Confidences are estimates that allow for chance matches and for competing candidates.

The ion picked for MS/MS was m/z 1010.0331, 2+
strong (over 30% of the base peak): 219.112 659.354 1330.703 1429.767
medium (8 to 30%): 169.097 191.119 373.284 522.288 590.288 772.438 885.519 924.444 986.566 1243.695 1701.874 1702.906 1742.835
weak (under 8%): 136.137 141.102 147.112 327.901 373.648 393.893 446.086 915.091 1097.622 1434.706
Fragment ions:
ion	m/z
y1	147.112
a2	191.119
b2	219.112
y4	522.288
b6	590.288
y5	659.354
y6	772.438
y7	885.519
y8	986.566
y11	1330.703
y12	1429.767
y15	1701.874
b16-NH3	1742.835
Match: FAVGSQVSEQTIIHDFLK
Match confidence: 99%
PTMs: none
Elemental formula: C92H143N23O28
Matched intensity: 74%
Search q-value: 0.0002
From protein: DNA replication licensing factor MCM5 (LOC113498723, A0A7E5W215)
Protein positions: 678-695
Taxon: Trichoplusia ni
Neutral mass: 2018.052 Da

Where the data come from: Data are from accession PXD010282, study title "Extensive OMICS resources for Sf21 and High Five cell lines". Organisms in this study: Spodoptera frugiperda and Trichoplusia ni. Recorded for this sample: strain: High Five; material: cells; extract: tryptic peptides, high pH reversed-phase prefractionated; method: MaxQuant Andromeda peak list, HCD FTMS. Protease: trypsin. Fragment peaks have been charge-reduced to 1+ wherever their charge could be determined.